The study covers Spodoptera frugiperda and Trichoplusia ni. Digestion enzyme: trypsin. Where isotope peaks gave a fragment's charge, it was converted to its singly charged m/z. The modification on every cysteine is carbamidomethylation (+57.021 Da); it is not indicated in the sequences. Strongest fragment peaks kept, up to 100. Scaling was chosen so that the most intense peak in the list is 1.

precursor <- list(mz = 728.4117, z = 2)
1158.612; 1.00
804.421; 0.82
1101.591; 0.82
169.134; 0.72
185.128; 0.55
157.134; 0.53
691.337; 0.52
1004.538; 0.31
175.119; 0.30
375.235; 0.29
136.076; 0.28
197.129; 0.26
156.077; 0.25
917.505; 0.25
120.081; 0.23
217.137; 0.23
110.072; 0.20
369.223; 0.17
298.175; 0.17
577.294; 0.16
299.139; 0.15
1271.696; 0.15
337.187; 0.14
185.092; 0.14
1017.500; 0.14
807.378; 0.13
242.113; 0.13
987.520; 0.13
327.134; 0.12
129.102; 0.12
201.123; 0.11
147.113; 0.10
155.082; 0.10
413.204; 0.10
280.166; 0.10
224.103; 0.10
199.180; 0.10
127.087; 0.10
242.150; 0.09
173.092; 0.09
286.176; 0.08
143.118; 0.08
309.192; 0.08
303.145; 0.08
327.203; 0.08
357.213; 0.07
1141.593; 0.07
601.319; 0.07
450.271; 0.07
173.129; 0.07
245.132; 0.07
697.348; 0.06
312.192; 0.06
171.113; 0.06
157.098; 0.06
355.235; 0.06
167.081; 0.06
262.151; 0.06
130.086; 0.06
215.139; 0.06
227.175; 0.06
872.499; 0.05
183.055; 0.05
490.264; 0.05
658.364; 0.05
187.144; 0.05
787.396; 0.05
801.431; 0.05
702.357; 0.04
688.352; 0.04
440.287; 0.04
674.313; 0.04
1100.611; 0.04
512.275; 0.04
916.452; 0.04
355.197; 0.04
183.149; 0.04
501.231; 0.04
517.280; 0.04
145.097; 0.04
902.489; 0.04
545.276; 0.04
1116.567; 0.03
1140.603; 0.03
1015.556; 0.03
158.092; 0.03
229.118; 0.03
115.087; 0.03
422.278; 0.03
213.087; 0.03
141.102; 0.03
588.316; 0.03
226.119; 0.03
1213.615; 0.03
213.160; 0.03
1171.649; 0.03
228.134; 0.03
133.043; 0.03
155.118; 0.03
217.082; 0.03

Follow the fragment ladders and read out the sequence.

The precursor sits at m/z 728.4117 with charge 2+, so the neutral mass is 1454.809 Da.

y ions, from the C-terminus, starting at water plus a proton (19.018):
y1 175.119: +156.101 = R
y2 262.151: +87.032 = S
y3 375.235: +113.084 = L/I
y4 490.264: +115.029 = D
y5 577.294: +87.030 = S
y6 691.337: +114.043 = N
y7 804.421: +113.084 = L/I
y8 917.505: +113.084 = L/I
y9 1004.538: +87.033 = S
y10 1101.591: +97.053 = P
y11 1158.612: +57.021 = G
y12 1271.696: +113.084 = L/I
Subtracting the last y ion from MH+: 184.12 = tentatively A + L/I, order unknown

b ladder (N-terminus first), start = proton (1.007):
b2 185.128: +184.121 = tentatively A + L/I, order unknown
b4 355.235: +170.107 = tentatively A + V, or G + L/I, order unknown

Result: [184.121]LGPSLLNSDLSR, incomplete where a mass is shown. L = Leu or Ile.

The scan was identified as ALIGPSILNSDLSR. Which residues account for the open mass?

184.121: AL, 184.121 by calculation
Peptide mass: 1454.809 Da (calculated).

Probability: 0.99
Matched peaks: 175.119: y1 | 262.151: y2 | 375.235: y3 | 490.264: y4 | 577.294: y5 | 691.337: y6 | 804.421: y7 | 917.505: y8 | 1004.538: y9 | 1101.591: y10 | 1158.612: y11 | 1271.696: y12 | 185.128: b2 | 355.235: b4 | 158.092: y1-NH3 | 674.313: y6-NH3 | 787.396: y7-NH3 | 987.520: y9-NH3 | 1140.603: y11-H2O | 1141.593: y11-NH3 | 157.134: a2 | 127.087: GP-CO internal | 143.118: IG-CO internal | 155.082: GP internal | 157.098: PS-CO internal | 167.081: PS-H2O internal | 171.113: IG internal | 173.129: SI-CO internal | 185.092: PS internal | 199.180: LI-CO internal | 201.123: SI internal | 224.103: GPS-H2O internal | 227.175: LI internal | 228.134: LN internal | 229.118: DL internal | 242.113: GPS internal | 280.166: PSI-H2O internal | 298.175: PSI internal | 355.197: IGPS internal